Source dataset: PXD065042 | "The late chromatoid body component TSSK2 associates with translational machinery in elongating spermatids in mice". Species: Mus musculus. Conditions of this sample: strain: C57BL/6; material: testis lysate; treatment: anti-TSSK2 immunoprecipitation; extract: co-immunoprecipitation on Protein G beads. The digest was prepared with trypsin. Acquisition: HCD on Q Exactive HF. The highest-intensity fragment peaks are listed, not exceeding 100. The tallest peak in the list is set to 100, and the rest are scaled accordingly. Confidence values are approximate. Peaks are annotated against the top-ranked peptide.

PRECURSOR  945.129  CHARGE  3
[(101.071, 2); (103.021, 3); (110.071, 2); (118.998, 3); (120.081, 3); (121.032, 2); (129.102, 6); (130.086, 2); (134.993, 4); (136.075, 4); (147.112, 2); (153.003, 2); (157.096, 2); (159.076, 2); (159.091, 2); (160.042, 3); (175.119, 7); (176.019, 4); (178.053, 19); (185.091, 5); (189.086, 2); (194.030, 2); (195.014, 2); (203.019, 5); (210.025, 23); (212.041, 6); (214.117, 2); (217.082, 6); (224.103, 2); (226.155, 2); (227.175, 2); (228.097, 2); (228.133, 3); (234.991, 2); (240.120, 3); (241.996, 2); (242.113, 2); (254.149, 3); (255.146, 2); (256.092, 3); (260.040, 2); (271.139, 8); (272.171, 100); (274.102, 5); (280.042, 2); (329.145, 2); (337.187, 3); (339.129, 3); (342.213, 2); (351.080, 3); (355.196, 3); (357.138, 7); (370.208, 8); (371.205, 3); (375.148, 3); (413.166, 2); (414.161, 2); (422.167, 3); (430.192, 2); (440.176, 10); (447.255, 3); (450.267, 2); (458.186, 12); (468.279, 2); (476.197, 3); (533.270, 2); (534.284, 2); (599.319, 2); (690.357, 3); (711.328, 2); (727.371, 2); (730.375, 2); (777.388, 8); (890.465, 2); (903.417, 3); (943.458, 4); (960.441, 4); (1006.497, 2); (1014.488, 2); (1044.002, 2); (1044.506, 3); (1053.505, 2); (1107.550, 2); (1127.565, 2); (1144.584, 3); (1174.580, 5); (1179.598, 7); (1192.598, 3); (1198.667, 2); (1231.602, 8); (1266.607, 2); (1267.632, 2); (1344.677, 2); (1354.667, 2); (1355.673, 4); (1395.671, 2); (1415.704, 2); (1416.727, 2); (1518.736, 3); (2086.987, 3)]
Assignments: y1 +R at 175.119 | y2 +P at 272.171 | y6 at 730.375 | y8 +FE at 1006.497 | y10 +PA at 1174.580 | y11 +G at 1231.602 | y12 +L at 1344.677 | y13 +A at 1415.704 | y22^2+ at 1179.598 | b2 +TN[Deamidated] at 217.082 | b3 +G at 274.102 | b4 +T at 375.148 | b5 +T at 476.197 | b10 at 943.458 | y2-NH3 at 255.146 | y5-NH3 at 599.319 | y19-H2O^2+ at 1044.002 | y19-NH3^2+ at 1044.506 | b3-H2O at 256.092 | b4-H2O at 357.138 | b5-H2O at 458.186 | b8-H2O at 711.328 | b21-NH3 at 2086.987 | a2 at 189.086 | internal GV-CO at 129.102 | internal GV at 157.096 | internal GT at 159.076 | internal PGV at 254.149 | internal TPGV at 355.196 | internal PGVTI at 468.279 | immonium Q at 101.071 | immonium F at 120.081
Possible identities:
1) TN[Deamidated]GTTPGVTIMQTDALGPAFENTKDPR, probability 0.98
Elemental formula: C120H193N33O44S | Theoretical neutral mass: 2832.3600 Da | Cleavages seen: 13 of 26 | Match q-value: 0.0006